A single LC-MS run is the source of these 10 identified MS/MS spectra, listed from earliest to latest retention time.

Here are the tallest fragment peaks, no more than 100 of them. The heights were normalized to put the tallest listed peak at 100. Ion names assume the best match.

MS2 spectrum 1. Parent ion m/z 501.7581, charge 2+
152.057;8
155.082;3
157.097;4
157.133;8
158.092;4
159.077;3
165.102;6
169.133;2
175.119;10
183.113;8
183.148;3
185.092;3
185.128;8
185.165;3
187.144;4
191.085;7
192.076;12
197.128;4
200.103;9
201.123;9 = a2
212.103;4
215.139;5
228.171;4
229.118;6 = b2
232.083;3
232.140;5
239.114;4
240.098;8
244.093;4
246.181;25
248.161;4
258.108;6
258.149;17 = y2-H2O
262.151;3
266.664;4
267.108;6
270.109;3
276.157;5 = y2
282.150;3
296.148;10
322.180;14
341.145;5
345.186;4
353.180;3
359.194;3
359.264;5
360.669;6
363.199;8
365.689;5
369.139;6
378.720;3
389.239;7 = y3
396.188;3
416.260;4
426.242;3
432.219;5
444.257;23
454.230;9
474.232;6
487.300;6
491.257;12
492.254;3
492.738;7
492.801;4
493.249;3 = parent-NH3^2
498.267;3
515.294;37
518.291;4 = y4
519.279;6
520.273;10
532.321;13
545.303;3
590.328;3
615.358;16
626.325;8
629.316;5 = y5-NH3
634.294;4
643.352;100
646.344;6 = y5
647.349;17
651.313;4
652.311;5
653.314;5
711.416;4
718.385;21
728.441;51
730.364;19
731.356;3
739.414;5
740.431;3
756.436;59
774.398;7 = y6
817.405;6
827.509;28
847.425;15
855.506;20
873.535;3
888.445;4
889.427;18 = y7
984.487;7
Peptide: LDQQELEK (fairly confident, 90%)
Calculated mass: 1001.5029 Da
Neutral mass: 1001.502 Da
Residues the ladder does not order: E7-K8
Looks chimeric with: RSTVAQLVK [z=2] - y2 246.181, b3 345.186, y3 359.264, b4 444.257, b5 515.294, b6 643.352, b7 756.436, b8 855.506

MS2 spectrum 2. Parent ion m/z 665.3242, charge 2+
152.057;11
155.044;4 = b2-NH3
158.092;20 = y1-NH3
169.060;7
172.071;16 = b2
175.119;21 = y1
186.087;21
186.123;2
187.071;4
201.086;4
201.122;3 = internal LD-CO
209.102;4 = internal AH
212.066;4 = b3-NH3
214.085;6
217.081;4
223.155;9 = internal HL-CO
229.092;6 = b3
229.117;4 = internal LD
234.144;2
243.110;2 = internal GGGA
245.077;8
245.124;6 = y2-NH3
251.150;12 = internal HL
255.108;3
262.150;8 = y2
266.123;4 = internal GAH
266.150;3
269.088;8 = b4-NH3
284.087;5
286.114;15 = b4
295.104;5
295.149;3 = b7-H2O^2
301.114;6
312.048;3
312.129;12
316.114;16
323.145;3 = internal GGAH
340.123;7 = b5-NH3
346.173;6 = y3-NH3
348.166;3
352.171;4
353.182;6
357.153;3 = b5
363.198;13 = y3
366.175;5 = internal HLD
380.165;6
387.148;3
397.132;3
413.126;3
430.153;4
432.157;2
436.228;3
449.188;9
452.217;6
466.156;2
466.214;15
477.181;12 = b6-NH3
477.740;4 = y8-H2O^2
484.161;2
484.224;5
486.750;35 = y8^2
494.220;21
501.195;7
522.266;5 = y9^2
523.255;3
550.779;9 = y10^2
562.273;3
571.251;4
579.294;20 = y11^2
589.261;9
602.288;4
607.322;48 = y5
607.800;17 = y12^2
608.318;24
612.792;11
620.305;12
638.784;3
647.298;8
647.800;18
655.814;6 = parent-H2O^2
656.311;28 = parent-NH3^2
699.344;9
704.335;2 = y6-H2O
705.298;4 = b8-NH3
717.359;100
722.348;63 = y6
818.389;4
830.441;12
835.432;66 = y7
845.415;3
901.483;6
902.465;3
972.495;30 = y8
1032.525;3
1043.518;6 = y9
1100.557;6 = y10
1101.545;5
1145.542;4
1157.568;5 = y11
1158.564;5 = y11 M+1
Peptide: NGGGAHLDLMTSR via the M+1 peak (fairly confident, 90%)
Calculated mass: 1327.6303 Da
Neutral mass: 1328.634 Da (M+1 peak)
Residues the ladder does not order: L9-M10
Looks chimeric with: NADEALPPASMSK [z=2] - b2 186.087, y2 234.144, b3 301.114, b4 430.153, y4 452.217, b5 501.195, y5 523.255, y6 620.305, y7 717.359, y8 830.441, y9 901.483, y11 1145.542

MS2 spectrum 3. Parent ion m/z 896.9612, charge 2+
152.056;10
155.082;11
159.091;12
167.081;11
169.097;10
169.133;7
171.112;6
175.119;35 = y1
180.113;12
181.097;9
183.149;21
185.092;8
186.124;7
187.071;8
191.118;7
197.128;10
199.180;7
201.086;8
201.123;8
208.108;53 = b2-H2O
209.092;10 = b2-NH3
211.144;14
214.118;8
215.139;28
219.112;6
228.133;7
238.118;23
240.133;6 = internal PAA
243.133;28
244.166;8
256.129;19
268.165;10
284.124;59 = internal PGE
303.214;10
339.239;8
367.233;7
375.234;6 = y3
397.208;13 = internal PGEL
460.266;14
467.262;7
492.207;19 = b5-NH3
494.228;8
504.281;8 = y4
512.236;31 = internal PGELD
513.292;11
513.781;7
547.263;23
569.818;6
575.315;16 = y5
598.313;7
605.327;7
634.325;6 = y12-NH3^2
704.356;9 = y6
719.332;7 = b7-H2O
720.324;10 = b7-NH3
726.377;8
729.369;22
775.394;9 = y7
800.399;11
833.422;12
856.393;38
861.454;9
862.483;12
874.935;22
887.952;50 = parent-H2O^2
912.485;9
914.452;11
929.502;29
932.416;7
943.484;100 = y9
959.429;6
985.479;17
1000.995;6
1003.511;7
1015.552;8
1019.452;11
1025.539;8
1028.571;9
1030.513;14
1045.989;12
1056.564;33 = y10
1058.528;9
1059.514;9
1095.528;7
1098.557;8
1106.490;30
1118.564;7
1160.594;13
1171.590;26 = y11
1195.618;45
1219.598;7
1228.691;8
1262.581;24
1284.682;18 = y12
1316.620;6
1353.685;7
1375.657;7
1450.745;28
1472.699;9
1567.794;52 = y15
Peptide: QPPGELDIPAAEAELSR (confident, 99%)
Calculated mass: 1791.9003 Da
Neutral mass: 1791.908 Da
Residues the ladder does not order: Q1-P2, P3-E5, P9-A10, L15-S16
Looks chimeric with: EIVPSAPIANAPGDVWR [z=2] - b2 243.133, y3 460.266, y6 729.369, y7 800.399, y8 914.452, y9 985.479, y11 1195.618, y13 1353.685, y14 1450.745

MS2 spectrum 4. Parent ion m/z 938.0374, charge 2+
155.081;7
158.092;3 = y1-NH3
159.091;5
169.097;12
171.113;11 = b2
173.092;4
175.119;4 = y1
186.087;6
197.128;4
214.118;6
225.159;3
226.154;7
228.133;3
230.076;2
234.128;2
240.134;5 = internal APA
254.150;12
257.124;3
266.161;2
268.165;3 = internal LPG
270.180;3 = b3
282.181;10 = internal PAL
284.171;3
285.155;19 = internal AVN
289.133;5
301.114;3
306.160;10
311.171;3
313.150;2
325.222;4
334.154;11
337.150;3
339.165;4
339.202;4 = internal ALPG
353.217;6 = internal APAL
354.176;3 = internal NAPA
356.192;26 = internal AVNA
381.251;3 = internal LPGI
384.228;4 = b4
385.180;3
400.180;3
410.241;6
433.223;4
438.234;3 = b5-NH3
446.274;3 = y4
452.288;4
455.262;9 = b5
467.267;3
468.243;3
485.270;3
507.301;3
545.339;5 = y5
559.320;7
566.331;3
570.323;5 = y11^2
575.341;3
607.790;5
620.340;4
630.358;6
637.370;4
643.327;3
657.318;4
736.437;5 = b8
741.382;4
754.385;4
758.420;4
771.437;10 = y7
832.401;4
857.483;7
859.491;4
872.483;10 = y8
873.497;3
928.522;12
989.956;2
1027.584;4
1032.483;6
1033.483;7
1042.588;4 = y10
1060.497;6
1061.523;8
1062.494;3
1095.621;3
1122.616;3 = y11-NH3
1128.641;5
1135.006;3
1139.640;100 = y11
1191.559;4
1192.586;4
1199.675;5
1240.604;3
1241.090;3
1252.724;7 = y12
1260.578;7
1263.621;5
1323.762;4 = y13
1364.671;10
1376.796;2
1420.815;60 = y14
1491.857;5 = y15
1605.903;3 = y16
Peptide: VAVNAPALPGITPEVGLTR (confident, 99%)
Calculated mass: 1874.0625 Da
Neutral mass: 1874.060 Da
Residues the ladder does not order: V1-A2, G10-I11, P13-E14, G16-T18
Looks chimeric with: VADNITAMSDGNLTVDLK [z=2] - b4 400.180, y5 575.341, y8 859.491, y11 1192.586, y12 1263.621, y13 1364.671

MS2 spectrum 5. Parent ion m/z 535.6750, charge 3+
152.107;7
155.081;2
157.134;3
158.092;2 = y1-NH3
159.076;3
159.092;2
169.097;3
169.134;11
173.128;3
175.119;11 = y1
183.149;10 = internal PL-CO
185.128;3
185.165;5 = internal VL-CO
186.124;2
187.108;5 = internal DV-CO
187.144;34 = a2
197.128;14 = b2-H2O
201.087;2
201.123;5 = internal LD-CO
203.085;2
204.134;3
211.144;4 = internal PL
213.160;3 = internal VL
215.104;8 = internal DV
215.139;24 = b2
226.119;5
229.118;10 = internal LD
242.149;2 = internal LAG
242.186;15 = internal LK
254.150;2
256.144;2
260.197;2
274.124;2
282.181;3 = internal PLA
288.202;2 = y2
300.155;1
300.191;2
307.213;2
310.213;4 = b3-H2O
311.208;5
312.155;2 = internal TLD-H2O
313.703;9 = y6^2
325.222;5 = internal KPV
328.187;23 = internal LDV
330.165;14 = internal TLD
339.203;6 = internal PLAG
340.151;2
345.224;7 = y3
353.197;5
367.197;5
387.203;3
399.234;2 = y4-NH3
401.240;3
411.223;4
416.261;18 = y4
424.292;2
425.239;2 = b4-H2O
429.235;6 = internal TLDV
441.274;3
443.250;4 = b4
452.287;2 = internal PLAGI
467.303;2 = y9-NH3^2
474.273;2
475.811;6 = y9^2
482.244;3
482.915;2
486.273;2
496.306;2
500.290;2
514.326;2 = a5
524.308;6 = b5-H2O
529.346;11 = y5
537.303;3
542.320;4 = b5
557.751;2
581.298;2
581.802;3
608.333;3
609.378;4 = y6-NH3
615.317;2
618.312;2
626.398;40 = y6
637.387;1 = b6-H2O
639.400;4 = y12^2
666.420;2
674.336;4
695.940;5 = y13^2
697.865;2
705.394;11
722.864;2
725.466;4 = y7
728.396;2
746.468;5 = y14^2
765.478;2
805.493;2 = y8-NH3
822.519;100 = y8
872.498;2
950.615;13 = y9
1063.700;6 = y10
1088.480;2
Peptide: LTLDVLKPVPLAGIR (confident, 99%)
Calculated mass: 1604.0025 Da
Neutral mass: 1604.003 Da
Residues the ladder does not order: none
Looks chimeric with: IAMALVEAVPAGIYGK [z=3] - b2 185.128, y2 204.134, y3 367.197, b4 387.203, b5 500.290, y5 537.303, y7 705.394, b7 728.396

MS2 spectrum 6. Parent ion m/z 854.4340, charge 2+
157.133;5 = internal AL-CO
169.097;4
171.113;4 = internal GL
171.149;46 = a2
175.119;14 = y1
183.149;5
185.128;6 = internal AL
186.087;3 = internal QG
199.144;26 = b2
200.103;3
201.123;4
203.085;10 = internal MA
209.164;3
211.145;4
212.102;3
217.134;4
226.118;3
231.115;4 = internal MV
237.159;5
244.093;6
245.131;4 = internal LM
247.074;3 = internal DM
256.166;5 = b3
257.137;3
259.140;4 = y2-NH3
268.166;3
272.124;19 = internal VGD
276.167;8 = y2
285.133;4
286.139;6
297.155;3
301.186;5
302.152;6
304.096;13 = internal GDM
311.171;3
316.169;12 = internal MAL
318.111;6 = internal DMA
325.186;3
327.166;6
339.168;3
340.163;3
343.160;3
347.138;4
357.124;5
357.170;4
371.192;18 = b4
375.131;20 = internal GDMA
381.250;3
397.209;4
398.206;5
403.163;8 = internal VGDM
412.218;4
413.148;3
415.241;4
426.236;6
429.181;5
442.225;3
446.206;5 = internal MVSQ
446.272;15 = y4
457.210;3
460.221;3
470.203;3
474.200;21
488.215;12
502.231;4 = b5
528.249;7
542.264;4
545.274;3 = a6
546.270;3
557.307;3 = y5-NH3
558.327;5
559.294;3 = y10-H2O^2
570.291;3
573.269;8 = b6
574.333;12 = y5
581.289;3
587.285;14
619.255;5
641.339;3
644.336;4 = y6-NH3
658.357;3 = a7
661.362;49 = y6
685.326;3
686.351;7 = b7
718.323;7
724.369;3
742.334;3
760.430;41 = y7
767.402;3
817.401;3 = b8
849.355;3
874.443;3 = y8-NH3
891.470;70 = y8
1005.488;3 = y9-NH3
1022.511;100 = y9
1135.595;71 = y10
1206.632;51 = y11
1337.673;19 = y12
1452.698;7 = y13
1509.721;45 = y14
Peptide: VVGDMALMMVSQGLTR (confident, 99%)
Calculated mass: 1706.8518 Da
Neutral mass: 1706.853 Da
Residues the ladder does not order: G13-L14

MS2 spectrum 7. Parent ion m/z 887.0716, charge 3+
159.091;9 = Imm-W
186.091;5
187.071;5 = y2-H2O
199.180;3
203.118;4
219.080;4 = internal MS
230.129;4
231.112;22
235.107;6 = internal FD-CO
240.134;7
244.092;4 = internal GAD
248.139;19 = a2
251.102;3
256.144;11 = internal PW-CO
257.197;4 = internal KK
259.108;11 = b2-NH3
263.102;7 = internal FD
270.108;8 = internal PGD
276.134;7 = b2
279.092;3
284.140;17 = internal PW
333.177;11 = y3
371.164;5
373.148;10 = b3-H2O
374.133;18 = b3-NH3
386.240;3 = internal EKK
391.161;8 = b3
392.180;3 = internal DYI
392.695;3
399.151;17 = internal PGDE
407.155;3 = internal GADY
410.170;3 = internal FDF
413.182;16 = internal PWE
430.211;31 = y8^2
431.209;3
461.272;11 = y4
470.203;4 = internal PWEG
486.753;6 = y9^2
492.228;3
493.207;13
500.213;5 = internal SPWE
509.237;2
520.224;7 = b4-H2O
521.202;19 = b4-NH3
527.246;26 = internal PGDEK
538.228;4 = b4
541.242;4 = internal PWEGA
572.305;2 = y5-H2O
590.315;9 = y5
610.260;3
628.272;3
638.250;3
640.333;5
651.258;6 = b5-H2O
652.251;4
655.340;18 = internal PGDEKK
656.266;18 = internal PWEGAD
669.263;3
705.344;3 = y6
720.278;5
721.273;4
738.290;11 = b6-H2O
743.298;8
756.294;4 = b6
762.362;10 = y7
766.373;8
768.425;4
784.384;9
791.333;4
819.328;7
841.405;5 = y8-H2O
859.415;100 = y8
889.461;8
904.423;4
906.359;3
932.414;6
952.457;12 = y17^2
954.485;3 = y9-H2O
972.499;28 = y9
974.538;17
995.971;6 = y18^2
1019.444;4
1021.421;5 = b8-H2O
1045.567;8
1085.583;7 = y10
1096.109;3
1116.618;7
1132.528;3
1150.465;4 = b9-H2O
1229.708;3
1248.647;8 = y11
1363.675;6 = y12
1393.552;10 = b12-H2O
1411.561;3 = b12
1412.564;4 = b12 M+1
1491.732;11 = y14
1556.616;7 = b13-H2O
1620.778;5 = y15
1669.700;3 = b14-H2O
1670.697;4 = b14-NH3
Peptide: QFDFMSPWEGADYILPGDEKKEG (confident, 99%)
Calculated mass: 2658.1948 Da
Neutral mass: 2658.193 Da
Residues the ladder does not order: Q1-F2, P7-W8, G10-A11, K21-G23

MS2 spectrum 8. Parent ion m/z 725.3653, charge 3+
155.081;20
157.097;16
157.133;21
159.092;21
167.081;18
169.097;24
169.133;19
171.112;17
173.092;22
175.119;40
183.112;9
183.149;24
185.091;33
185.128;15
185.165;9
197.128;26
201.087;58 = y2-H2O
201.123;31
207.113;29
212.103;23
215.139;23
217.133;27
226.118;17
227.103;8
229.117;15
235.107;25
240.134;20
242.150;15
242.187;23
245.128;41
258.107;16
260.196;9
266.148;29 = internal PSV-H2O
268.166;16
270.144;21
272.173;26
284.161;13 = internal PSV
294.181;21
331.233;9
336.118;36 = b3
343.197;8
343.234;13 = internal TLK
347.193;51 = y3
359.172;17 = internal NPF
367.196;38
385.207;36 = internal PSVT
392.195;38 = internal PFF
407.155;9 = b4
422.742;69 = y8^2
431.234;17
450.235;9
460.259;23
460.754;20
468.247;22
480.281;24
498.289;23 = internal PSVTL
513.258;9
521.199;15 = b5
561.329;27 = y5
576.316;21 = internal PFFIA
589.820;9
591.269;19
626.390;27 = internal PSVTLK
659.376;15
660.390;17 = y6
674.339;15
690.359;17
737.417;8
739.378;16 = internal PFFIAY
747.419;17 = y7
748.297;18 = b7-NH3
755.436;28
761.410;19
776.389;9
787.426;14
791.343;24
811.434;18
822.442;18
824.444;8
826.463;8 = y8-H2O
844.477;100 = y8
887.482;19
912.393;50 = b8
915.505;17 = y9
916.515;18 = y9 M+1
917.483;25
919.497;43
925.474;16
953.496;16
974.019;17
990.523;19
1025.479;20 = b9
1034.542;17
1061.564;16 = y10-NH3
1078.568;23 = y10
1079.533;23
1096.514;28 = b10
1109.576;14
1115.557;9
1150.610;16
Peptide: DGYANPFFIAYAPSVTLKEA (confident, 99%)
Calculated mass: 2173.0732 Da
Neutral mass: 2173.074 Da
Residues the ladder does not order: D1-Y3, P6-F8, T16-L17, K18-A20
Looks chimeric with: AEGLIAIDGVYNAFKDGEGLAAEC(cam)AQGR [z=4] - y1 175.119, b3 258.107, y4 431.234, y5 591.269, y7 791.343

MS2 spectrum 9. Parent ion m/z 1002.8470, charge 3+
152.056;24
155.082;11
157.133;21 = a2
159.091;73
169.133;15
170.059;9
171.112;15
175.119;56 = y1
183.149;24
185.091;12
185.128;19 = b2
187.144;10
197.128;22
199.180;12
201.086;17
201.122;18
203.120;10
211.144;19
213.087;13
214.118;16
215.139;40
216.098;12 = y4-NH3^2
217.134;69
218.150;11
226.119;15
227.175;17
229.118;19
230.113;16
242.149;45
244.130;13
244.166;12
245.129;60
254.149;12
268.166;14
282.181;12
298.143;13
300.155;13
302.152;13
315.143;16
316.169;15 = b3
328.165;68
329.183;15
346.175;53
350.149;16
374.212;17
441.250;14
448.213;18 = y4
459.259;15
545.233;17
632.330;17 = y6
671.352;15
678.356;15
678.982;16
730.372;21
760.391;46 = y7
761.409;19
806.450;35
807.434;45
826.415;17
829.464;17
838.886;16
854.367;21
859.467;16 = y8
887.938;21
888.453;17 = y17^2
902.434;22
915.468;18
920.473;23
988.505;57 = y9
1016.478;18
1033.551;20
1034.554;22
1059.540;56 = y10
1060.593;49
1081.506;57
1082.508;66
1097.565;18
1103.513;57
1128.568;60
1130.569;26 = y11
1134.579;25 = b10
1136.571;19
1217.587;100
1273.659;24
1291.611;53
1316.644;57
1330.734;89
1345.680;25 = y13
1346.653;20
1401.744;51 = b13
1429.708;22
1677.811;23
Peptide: ALMLEGTRDFPLGFLQSAAEVQALSGER (confident, 99%)
Calculated mass: 3005.5281 Da
Neutral mass: 3005.519 Da
Residues the ladder does not order: A1-L2, L4-F10, L12-G13, F14-L15, Q16-S17, A23-L24, S25-E27

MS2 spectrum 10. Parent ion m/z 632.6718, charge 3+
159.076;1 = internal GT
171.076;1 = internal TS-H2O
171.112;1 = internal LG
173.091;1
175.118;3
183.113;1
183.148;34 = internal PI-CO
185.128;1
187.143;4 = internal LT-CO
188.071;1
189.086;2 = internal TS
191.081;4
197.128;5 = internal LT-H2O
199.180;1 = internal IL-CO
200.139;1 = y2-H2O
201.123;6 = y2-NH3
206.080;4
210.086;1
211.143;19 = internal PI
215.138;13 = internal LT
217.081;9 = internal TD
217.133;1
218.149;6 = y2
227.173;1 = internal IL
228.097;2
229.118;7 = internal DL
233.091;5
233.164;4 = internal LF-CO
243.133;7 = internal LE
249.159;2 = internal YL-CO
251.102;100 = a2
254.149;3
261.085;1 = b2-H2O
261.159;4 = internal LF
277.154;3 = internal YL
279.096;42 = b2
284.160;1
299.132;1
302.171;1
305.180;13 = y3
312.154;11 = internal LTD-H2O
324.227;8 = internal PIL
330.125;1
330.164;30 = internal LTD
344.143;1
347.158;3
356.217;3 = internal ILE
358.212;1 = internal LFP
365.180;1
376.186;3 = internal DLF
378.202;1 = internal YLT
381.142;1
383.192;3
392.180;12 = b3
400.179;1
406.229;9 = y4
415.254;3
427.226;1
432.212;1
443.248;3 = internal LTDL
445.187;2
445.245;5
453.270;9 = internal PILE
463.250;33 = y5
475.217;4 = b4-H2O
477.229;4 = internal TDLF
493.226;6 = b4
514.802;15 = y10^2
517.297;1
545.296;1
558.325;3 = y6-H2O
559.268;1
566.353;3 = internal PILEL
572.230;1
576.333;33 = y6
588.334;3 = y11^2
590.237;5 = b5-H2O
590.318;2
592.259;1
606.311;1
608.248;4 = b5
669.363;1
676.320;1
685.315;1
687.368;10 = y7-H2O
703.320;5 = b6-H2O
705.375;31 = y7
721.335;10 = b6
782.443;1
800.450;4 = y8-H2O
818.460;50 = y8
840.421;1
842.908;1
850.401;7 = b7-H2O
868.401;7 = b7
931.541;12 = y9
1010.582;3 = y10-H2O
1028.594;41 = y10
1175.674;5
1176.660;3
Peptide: DYLTDLFPILELGTSAK (confident, 99%)
Calculated mass: 1894.9928 Da
Neutral mass: 1894.994 Da
Residues the ladder does not order: D1-Y2, A16-K17

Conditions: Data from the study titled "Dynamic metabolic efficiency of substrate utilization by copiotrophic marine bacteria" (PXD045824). Organisms in this study: Alteromonas macleodii and Ruegeria pomeroyi DSS-3. Sample conditions: strain: DSS-3; material: cells; medium: glucose + acetate. Protein digestion was performed with trypsin. The peptides were measured on Orbitrap Fusion.